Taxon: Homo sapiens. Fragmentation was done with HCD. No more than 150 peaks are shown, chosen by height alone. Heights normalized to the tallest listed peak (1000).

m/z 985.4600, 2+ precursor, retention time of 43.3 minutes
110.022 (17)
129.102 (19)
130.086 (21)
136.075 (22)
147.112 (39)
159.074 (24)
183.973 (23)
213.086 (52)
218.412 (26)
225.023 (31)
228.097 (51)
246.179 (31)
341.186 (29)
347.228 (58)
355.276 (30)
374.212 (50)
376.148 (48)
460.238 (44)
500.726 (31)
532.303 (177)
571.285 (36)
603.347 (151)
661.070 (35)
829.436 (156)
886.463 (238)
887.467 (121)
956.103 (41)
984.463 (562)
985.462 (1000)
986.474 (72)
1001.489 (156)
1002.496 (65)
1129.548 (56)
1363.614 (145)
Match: GTSLTFSM(ox)QDGPEAGQTVK, 99%
Modified residues: oxidation on M8; Backbone bonds with an ion: 12 of 18; Protein: Bis(5'-adenosyl)-triphosphatase (FHIT, P49789); Protein positions: 75-93; Taxon: Homo sapiens; Measured neutral mass: 1968.905 Da; Stretches of unproven order: G1-T2, S3-T5, S7-M8, P12-E13, G15-Q16
Ion assignments: y1 (147.112) | y2 (246.179) | y3 (347.228) | y5 (532.303) | y6 (603.347) | y8 (829.436) | y9 (886.463) | y10 (1001.489) | y11 (1129.548) | y13 (1363.614) | b2 (159.074) | b5 (460.238) | y1-H2O (129.102) | y1-NH3 (130.086) | b3-H2O (228.097) | b4-H2O (341.186) | precursor 2+ (985.462) | y9 isotope (887.467) | y10 isotope (1002.496)